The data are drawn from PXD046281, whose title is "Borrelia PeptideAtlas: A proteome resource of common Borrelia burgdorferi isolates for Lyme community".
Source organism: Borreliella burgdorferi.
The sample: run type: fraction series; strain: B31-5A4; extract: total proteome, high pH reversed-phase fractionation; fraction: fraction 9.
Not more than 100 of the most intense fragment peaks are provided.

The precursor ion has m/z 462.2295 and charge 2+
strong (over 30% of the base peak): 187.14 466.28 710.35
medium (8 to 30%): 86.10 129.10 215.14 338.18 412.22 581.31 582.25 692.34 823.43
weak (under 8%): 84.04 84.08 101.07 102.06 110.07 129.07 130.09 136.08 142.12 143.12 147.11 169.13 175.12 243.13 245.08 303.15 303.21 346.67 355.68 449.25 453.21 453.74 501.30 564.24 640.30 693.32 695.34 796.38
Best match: [Acetyl]-N[Deamidated]GKN[Deamidated]KYR (prob. 90%)
Chemical formula: C39H62N12O14; Calculated mass: 922.4508 Da; Mass error: -6.9 ppm; Explained intensity: 21%; Backbone bonds with an ion: 4 of 6; Neutral mass: 922.444 Da
Peaks accounted for: y3 (466.28), y4 (581.31), y2 (338.18), K-NH3 immonium (84.08), parent-H2O++ (453.21), Y immonium (136.08), y1 (175.12), y3-NH3 (449.25)